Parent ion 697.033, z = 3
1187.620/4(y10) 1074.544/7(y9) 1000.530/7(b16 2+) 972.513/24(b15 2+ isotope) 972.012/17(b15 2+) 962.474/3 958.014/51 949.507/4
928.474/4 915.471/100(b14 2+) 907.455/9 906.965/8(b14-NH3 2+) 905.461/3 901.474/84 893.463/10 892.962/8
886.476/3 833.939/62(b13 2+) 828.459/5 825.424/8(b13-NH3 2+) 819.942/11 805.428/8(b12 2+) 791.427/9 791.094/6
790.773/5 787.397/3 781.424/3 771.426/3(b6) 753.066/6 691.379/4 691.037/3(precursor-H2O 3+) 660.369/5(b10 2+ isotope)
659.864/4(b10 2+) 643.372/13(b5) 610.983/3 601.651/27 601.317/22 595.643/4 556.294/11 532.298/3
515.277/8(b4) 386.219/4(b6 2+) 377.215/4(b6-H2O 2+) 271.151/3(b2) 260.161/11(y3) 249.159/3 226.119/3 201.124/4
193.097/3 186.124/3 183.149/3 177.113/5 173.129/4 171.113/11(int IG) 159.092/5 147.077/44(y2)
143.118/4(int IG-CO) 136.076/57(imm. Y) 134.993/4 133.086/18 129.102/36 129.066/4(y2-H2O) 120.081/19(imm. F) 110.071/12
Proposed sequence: NRMLKQMLFRYQGYIGA
Assignment confidence: confident, 99%
Alternatives: none found
Mods: none; Theoretical neutral mass: 2088.0761 Da; Matched intensity: 52%; Source protein: Proteasome subunit beta type-7 (PSMB7, Q99436); Location: 123-139; Measured neutral mass: 2088.077 Da

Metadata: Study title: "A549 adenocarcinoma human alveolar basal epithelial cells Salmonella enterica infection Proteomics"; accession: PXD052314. Organisms in this study: Escherichia coli and Homo sapiens. Sample conditions: strain: A549; material: cells. Proteolytic digestion was not part of the sample preparation. Instrument: Orbitrap Exploris 480, HCD.